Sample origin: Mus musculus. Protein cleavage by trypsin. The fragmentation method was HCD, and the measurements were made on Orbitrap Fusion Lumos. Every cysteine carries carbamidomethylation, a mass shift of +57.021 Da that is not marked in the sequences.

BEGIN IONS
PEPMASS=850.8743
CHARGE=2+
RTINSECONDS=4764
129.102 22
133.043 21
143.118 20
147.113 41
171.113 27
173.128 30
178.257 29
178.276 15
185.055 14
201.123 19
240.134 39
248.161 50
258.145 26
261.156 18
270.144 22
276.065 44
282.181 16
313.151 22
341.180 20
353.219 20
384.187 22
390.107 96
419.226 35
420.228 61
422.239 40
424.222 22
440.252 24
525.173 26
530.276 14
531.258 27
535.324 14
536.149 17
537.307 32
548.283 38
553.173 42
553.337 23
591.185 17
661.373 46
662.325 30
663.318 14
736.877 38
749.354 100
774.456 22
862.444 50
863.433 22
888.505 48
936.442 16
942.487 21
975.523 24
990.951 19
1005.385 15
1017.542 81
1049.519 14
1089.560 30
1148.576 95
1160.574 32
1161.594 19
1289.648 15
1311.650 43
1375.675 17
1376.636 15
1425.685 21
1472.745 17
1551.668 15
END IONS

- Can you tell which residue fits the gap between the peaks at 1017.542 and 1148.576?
  The difference is 131.034, which corresponds to methionine (M), residue mass 131.040.

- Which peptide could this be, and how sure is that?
    CDNYMENLLQCIK: 99%

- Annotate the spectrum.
  147.11 (y1) | 420.23 (y3) | 548.28 (y4) | 661.37 (y5) | 774.46 (y6) | 888.51 (y7) | 1017.54 (y8) | 1148.58 (y9) | 1311.65 (y10) | 1425.69 (y11) | 276.07 (b2) | 390.11 (b3) | 553.17 (b4) | 129.10 (y1-H2O) | 530.28 (y4-H2O) | 531.26 (y4-NH3) | 536.15 (b4-NH3) | 133.04 (a1) | 525.17 (a4)
Probably co-isolated: GGLPSQAFEYILYNK (2+, m/z 850.44): 261.16 (y2) | 424.22 (y3) | 537.31 (y4) | 1089.56 (y8) | 1472.75 (y12)